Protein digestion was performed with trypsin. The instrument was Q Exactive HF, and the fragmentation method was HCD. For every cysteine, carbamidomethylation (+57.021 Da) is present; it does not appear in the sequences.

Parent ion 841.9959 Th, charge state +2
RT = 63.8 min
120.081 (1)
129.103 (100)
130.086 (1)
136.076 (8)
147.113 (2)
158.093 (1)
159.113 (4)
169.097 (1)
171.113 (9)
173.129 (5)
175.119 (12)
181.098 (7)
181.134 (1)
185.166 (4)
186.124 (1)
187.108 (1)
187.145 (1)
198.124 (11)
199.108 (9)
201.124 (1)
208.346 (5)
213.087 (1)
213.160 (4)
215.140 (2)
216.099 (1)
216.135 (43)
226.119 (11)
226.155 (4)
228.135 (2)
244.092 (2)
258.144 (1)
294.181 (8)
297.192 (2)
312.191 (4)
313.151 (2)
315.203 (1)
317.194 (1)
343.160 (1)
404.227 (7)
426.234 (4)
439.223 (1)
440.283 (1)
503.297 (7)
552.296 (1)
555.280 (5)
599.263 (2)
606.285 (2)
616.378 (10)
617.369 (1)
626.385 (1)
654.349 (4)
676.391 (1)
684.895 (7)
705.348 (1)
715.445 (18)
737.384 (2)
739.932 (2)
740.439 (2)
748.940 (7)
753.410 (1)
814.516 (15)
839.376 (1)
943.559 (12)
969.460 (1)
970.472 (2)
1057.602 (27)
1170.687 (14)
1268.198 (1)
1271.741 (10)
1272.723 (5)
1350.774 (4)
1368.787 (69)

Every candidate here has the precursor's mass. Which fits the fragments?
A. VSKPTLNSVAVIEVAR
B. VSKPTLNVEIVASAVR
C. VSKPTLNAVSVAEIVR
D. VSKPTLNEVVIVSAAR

The answer is D, VSKPTLNEVVIVSAAR.

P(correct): 99%
What each peak is:
175.12,y1
317.19,y3
404.23,y4
503.30,y5
616.38,y6
715.45,y7
814.52,y8
943.56,y9
1057.60,y10
1170.69,y11
1271.74,y12
1368.79,y13
684.90,y13++
748.94,y14++
187.11,b2
315.20,b3
626.39,b6
740.44,b7
158.09,y1-NH3
1350.77,y13-H2O
676.39,y13-NH3++
739.93,y14-H2O++
169.10,b2-H2O
297.19,b3-H2O
426.23,b8-H2O++
159.11,a2
171.11,int(PT-CO)
181.10,int(PT-H2O)
185.17,int(VI-CO)
187.15,int(TL-CO)
198.12,int(SK-H2O)
199.11,int(PT)
213.16,int(VI)
215.14,int(TL)
216.10,int(NE-CO)
216.14,int(SK)
226.16,int(KP)
228.14,int(LN)
244.09,int(NE)
258.14,int(VSA)
294.18,int(PTL-H2O)
312.19,int(PTL)
343.16,int(NEV)
555.28,int(PTLNE)
654.35,int(PTLNEV)